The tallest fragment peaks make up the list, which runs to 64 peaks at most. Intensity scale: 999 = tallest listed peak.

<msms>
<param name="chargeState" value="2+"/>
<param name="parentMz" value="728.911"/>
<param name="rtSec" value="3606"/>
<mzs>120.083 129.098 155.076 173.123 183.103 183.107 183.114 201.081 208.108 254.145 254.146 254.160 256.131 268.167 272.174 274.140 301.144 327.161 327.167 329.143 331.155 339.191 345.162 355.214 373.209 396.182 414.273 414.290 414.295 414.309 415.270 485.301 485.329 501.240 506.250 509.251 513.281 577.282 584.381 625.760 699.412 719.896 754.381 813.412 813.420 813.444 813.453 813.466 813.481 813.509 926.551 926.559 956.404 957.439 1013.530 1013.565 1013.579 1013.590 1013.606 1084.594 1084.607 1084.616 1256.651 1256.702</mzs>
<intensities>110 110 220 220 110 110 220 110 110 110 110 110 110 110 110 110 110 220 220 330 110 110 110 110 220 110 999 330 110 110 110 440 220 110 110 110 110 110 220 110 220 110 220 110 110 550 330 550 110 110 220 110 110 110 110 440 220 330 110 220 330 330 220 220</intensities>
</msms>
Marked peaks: 414.27 = y4 | 813.44 = y8 | 485.30 = y5 | 1013.57 = y10 | 183.11 = b2-H2O | 373.21 = b4 | 584.38 = y6 | 699.41 = y7 | 1084.59 = y11 | 1256.70 = y13 | 254.15 = b3-H2O | 256.13 = internal TAT-H2O | 268.17 = internal VAP | 274.14 = internal TAT | 719.90 = precursor-H2O++
Top hit: VTATASINDVAPGIK
Est. probability: 99%
Modified residues: none
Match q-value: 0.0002
From protein: Uncharacterized protein (CHLRE_05g241950v5, A8I528)
Measured neutral mass: 1455.807 Da
Order not shown by the fragments: V1-T2, A3-T4, S6-I7, P12-K15

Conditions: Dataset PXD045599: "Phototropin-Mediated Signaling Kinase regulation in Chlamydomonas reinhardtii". Source organism: Chlamydomonas reinhardtii. The proteins had been digested by trypsin. Measurements were performed with TripleTOF 5600 as the instrument.